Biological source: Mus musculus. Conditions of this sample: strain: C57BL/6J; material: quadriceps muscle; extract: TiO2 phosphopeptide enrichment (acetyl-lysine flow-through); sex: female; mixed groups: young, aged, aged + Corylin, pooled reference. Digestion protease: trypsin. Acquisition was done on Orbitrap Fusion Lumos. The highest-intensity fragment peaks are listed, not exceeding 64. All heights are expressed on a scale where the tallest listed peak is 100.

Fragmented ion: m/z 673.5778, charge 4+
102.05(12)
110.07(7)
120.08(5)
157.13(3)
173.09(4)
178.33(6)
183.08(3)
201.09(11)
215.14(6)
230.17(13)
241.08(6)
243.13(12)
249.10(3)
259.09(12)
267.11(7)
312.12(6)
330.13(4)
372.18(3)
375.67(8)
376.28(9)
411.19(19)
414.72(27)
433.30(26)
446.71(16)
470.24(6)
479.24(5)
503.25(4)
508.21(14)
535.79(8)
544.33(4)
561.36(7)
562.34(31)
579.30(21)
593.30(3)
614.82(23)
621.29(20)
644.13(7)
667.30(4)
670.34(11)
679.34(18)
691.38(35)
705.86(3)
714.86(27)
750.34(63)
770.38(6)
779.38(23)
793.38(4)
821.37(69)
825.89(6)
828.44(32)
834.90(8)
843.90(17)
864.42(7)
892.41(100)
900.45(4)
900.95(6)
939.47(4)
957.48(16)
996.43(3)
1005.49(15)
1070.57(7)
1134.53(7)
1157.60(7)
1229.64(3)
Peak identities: 376.28 y1 +K(tmt), 433.30 y2 +G, 562.34 y3 +E, 691.38 y4 +E, 828.44 y5 +H, 414.72 y5^2, 957.48 y6 +E, 479.24 y6^2, 1070.57 y7 +L, 535.79 y7^2, 1157.60 y8 +S, 579.30 y8^2, 614.82 y9^2 +A, 679.34 y10^2 +E, 714.86 y11^2 +A, 779.38 y12^2 +E, 843.90 y13^2 +E, 900.45 y14^2 +L, 508.21 b2 +(tmt)-C(mmts)E, 621.29 b3 +L, 750.34 b4 +Q(deam), 821.37 b5 +A, 892.41 b6 +A, 1005.49 b7 +L, 1134.53 b8 +E, 544.33 y3-18, 939.47 y6-18, 470.24 y6-18^2, 670.34 y10-18^2, 705.86 y11-18^2, 770.38 y12-18^2, 834.90 y13-18^2, 593.30 a3, 793.38 a5, 864.42 a6, 173.09 Q(deam)A-28 internal, 201.09 Q(deam)A internal, 215.14 EL-28 internal, 241.08 EE-18 internal, 243.13 EL internal, 249.10 EH-18 internal, 259.09 EE internal, 267.11 EH internal, 312.12 EEA-18 internal, 330.13 EEA internal, 372.18 ELQ(deam) internal, 102.05 immonium E, 110.07 immonium H, 230.17 intact tag, 900.95 y14^2 13C
Best hit: (tmt)-C(mmts)ELQ(deam)AALEEAEASLEHEEGK(tmt) (0.50); (tmt)-C(mmts)EIQ(deam)AALEEAEASLEHEEGK(tmt) (0.50)
The I/L forms fit the peaks equally well.